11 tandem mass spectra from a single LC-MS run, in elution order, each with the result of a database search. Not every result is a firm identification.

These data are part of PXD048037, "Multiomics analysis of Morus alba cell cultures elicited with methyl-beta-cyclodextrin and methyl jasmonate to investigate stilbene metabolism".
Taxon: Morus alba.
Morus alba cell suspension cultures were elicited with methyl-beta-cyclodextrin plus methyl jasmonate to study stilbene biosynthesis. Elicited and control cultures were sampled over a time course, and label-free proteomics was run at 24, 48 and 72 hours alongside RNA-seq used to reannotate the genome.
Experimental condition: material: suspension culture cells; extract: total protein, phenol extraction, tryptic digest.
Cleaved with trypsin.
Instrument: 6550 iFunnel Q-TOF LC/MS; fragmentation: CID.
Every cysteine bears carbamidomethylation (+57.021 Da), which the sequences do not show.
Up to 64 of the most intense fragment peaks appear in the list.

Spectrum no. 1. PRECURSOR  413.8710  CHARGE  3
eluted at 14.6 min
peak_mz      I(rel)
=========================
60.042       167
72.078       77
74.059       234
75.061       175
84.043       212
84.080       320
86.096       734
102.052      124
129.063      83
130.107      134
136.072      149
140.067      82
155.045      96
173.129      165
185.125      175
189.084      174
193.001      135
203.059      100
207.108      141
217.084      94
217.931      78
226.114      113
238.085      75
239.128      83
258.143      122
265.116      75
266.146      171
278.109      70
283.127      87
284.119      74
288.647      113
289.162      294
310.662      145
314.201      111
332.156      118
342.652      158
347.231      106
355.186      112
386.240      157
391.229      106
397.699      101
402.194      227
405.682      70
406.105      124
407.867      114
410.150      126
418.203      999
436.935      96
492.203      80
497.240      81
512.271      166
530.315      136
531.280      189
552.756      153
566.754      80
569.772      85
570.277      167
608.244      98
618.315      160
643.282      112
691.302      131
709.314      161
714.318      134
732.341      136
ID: TDKYGGSLENR (98%)
Fragment assignments: y2 = 289.162, y3 = 418.203, y4 = 531.280, y4^2+ = 266.146, y5 = 618.315, y9^2+ = 512.271, y10^2+ = 569.772, b2 = 217.084, b7 = 709.314, b7-H2O = 691.302, a1 = 74.059, a2 = 189.084, p-H2O^3+ = 407.867, internal-GSL = 258.143, immonium E-H2O = 84.043, immonium K-NH3 = 84.080, immonium L/I = 86.096

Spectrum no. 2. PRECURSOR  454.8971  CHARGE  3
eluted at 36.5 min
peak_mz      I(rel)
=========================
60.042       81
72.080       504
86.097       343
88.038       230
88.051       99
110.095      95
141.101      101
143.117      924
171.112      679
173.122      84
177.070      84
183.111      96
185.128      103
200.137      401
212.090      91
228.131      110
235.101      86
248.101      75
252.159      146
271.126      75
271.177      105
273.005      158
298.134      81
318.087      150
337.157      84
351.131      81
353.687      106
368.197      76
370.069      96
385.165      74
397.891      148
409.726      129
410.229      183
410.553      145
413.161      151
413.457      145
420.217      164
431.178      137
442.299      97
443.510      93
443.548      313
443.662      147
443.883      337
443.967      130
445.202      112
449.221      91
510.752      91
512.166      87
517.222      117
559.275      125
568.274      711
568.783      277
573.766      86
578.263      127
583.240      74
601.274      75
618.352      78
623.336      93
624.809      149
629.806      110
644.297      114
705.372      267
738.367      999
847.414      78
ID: NLDDSISDDKLK (99%)
Fragment assignments: y4^2+ = 252.159, y5 = 618.352, y6 = 705.372, y7^2+ = 409.726, y9^2+ = 510.752, y10^2+ = 568.274, y11^2+ = 624.809, b2 = 228.131, y10-H2O^2+ = 559.275, a2 = 200.137, p-NH3^3+ = 449.221, internal-DDS = 318.087, immonium L/I = 86.097, immonium D = 88.038

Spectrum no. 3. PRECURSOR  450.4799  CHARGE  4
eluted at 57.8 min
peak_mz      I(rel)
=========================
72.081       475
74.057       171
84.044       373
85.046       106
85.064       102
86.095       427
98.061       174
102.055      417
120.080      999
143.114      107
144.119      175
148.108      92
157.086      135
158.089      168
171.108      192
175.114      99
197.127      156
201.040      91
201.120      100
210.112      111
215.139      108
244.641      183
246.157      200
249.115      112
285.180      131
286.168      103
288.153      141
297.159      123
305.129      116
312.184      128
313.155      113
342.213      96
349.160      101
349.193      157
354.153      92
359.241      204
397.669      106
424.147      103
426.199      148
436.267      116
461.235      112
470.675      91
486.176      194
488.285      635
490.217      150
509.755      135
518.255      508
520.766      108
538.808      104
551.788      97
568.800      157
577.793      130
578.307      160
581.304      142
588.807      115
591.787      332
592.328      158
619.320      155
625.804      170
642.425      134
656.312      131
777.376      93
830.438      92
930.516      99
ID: KMNVHPDVNFEELAR (90%)
Fragment assignments: y2 = 246.157, y3 = 359.241, y4 = 488.285, y4^2+ = 244.641, b8^2+ = 461.235, b9^2+ = 518.255, b10^2+ = 591.787, b11^2+ = 656.312, b13^2+ = 777.376, y1-NH3 = 158.089, y3-NH3 = 342.213, internal-PDVN = 426.199, immonium V = 72.081, immonium E-H2O = 84.044, immonium L/I = 86.095, immonium E = 102.055, immonium F = 120.080

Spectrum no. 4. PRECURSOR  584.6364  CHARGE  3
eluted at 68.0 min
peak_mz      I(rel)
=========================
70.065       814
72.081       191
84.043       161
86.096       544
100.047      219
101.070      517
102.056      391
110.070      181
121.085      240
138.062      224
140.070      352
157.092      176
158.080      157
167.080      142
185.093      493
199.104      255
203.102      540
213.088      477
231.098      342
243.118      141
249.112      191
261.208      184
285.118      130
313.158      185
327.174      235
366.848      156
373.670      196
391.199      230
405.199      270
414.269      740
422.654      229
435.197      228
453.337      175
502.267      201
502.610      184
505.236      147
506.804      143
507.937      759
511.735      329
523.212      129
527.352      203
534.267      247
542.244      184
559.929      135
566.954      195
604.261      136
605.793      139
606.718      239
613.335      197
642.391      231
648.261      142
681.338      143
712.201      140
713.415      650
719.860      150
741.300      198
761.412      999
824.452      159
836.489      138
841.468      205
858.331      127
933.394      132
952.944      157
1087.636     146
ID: ETPEAHVFQADLPGLK (90%)
Fragment assignments: y4 = 414.269, y5 = 527.352, y6 = 642.391, y7 = 713.415, y8 = 841.468, y10 = 1087.636, y14^2+ = 761.412, y14^3+ = 507.937, b2 = 231.098, y8-NH3 = 824.452, b2-H2O = 213.088, b7-H2O^2+ = 373.670, b9-NH3^2+ = 511.735, b11-H2O^2+ = 604.261, a1 = 102.056, a2 = 203.102, internal-PEAH = 435.197, internal-PEAHV = 534.267, internal-PEAHVF = 681.338, immonium P = 70.065, immonium V = 72.081, immonium E-H2O = 84.043, immonium L/I = 86.096, immonium Q = 101.070, immonium H = 110.070

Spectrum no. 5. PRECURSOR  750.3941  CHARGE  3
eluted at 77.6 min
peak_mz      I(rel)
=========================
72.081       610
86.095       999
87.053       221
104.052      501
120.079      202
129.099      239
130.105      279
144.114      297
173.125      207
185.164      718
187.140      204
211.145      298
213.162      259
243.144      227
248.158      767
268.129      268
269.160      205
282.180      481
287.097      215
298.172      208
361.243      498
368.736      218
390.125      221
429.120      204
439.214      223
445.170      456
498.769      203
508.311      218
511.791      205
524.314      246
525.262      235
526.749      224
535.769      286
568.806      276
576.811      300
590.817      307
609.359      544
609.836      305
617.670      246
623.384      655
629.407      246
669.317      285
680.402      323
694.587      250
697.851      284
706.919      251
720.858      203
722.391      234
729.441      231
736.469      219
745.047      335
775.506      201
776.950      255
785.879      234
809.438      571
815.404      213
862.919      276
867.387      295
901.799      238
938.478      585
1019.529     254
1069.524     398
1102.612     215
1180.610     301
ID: NKPLAVIGGGDSAMEEATFLTK (90%)
Fragment assignments: y2 = 248.158, y3 = 361.243, y4 = 508.311, y5 = 609.359, y6 = 680.402, y7 = 809.438, y8 = 938.478, y9 = 1069.524, b2 = 243.144, b5 = 524.314, b6 = 623.384, b7 = 736.469, b7^2+ = 368.736, b13^2+ = 590.817, b15^2+ = 720.858, y9-NH3^2+ = 526.749, internal-PL = 211.145, internal-PLA = 282.180, internal-GGGD = 287.097, immonium V = 72.081, immonium L/I = 86.095, immonium N = 87.053, immonium M = 104.052, immonium F = 120.079

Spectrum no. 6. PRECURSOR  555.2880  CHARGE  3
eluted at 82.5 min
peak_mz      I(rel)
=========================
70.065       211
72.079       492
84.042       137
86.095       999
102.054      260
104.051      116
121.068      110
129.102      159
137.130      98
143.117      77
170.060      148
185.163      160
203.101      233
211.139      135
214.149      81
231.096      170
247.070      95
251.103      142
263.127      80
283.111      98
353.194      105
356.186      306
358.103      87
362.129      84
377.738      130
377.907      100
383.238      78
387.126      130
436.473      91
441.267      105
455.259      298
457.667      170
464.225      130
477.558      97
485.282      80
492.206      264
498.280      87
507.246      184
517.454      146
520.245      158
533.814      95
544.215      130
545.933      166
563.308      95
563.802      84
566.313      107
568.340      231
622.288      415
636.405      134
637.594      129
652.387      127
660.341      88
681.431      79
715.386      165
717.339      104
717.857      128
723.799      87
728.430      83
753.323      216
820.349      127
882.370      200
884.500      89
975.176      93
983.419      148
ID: VLNQLLTEMDGMTAK (90%)
Fragment assignments: y6 = 622.288, y7 = 753.323, y8 = 882.370, y9 = 983.419, y9^2+ = 492.206, b4 = 455.259, b5 = 568.340, b6 = 681.431, y1-H2O = 129.102, y13-H2O^2+ = 717.339, a2 = 185.163, immonium V = 72.079, immonium L/I = 86.095, immonium E = 102.054, immonium M = 104.051

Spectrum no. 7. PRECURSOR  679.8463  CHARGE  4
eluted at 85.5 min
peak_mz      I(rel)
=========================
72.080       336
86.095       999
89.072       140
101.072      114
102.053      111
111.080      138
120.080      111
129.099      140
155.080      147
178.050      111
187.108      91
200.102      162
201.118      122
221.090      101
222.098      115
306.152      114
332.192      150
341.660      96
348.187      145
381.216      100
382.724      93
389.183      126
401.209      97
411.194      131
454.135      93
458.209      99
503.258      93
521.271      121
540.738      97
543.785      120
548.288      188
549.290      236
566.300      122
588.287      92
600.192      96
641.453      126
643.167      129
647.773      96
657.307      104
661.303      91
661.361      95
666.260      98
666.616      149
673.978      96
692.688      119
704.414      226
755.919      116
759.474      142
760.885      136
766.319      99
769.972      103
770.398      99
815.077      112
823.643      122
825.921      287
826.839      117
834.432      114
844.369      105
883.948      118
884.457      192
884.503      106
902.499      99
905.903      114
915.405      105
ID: AQGYSVGSSLVEEDKYDLATTLLEK (60%)
Fragment assignments: y6 = 704.414, y14^2+ = 834.432, y15^2+ = 883.948, b2 = 200.102, y13-H2O^2+ = 760.885, y14-NH3^2+ = 825.921, b6-H2O = 588.287, b17-H2O^2+ = 905.903, immonium V = 72.080, immonium L/I = 86.095, immonium Q = 101.072, y15^2+ 13C = 884.457

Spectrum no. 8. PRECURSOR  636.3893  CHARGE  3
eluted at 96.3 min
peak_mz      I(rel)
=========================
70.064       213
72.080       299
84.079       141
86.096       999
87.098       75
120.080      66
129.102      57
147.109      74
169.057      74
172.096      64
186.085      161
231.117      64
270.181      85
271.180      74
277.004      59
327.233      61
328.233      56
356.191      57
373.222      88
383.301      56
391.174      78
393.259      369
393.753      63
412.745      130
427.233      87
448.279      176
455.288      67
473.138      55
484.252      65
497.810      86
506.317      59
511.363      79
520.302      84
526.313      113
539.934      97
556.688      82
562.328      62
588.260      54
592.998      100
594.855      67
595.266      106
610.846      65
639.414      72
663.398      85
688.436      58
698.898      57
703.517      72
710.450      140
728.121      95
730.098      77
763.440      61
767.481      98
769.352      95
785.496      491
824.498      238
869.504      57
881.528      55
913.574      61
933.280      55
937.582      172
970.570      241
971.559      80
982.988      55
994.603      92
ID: KVAVLGAAGGIGQPLALLMK (90%)
Fragment assignments: y6 = 688.436, y7 = 785.496, y7^2+ = 393.259, y9 = 970.570, y15^2+ = 698.898, b5 = 511.363, b7 = 639.414, b8 = 710.450, b9 = 767.481, b10 = 824.498, b10^2+ = 412.745, b11 = 937.582, b12 = 994.603, b12^2+ = 497.810, y1-H2O = 129.102, y11-NH3^2+ = 562.328, y19-NH3^2+ = 881.528, internal-VAV = 270.181, internal-GIGQ = 356.191, immonium P = 70.064, immonium V = 72.080, immonium K-NH3 = 84.079, immonium L/I = 86.096, immonium L/I 13C = 87.098

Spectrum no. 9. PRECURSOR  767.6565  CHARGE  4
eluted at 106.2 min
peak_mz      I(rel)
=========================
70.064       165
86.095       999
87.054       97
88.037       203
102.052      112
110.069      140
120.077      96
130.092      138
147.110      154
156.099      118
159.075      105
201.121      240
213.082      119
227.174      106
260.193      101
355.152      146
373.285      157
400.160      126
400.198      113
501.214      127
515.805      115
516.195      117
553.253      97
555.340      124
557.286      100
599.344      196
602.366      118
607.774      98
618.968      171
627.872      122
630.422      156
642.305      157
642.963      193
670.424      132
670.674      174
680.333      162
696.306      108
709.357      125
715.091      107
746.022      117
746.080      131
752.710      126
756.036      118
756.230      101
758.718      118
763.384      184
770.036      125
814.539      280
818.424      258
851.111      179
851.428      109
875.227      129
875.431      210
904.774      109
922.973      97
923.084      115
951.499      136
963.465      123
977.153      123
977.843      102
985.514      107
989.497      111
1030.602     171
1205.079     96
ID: HFDTAHIYQTEKPLGDAISEALSLGLIK (90%)
Fragment assignments: y1 = 147.110, y2 = 260.193, y3 = 373.285, y6 = 630.422, y8 = 814.539, y10 = 1030.602, y10^2+ = 515.805, b3 = 400.160, b4 = 501.214, b6^2+ = 355.152, b10^2+ = 607.774, b17^3+ = 642.305, y12-NH3^2+ = 599.344, p-NH3^4+ = 763.384, immonium P = 70.064, immonium L/I = 86.095, immonium D = 88.037, immonium H = 110.069, immonium F = 120.077

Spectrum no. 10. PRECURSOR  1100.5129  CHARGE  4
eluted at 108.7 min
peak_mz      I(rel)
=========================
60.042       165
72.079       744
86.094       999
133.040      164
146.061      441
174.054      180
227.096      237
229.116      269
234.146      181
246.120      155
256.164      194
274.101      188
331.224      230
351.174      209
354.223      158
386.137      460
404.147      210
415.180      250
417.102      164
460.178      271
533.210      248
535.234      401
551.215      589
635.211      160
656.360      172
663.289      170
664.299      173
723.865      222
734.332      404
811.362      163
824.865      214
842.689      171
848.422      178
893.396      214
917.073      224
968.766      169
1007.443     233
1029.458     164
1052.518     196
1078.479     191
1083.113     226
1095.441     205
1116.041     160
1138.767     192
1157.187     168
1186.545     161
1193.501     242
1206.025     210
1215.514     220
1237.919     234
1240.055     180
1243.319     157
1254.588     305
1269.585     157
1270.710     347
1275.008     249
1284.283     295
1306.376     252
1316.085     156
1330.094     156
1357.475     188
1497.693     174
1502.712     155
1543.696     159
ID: (ac)-METFLFTSESVNEGHPDKLCDQISDAVLDACLAQDADSK (90%)
Fragment assignments: y2 = 234.146, y5 = 535.234, y6 = 663.289, y7 = 734.332, y9 = 1007.443, y10 = 1078.479, y11 = 1193.501, b3 = 404.147, b4 = 551.215, b5 = 664.299, b6 = 811.362, b10 = 1215.514, y24-NH3^2+ = 1316.085, b3-H2O = 386.137, b4-H2O = 533.210, a1 = 146.061, internal-LD = 229.116, internal-SDA = 274.101, immonium V = 72.079, immonium L/I = 86.094

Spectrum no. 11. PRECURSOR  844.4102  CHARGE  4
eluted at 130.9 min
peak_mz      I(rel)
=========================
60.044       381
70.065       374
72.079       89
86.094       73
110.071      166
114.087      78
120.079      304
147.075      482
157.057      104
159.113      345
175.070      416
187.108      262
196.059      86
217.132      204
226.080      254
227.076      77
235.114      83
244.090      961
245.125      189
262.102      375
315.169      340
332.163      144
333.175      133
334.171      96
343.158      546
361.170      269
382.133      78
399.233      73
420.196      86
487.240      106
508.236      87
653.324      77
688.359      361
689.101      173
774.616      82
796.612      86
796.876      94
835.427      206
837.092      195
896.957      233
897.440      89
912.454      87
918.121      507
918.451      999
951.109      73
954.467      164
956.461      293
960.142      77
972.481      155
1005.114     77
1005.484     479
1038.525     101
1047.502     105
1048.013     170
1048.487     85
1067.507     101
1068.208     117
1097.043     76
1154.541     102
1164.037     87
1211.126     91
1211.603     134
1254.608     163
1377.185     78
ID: SSSVFDPFSLDVWDPFKDFSVHFPSELSR (99%)
Fragment assignments: y6 = 688.359, y7 = 835.427, y8 = 972.481, y11^2+ = 653.324, y15^2+ = 896.957, y16^2+ = 954.467, y17^2+ = 1047.502, y18^2+ = 1097.043, y19^2+ = 1154.541, y21^2+ = 1254.608, y23^3+ = 918.121, y24^3+ = 956.461, y25^3+ = 1005.484, y26^3+ = 1038.525, b2 = 175.070, b3 = 262.102, b4 = 361.170, b5 = 508.236, b10 = 1067.507, y2-NH3 = 245.125, b3-H2O = 244.090, b4-H2O = 343.158, a1 = 60.044, a2 = 147.075, a4 = 333.175, internal-SV-CO = 159.113, internal-SV = 187.108, immonium P = 70.065, immonium V = 72.079, immonium L/I = 86.094, immonium H = 110.071, immonium F = 120.079, y23^3+ 13C = 918.451, y17^2+ 13C = 1048.013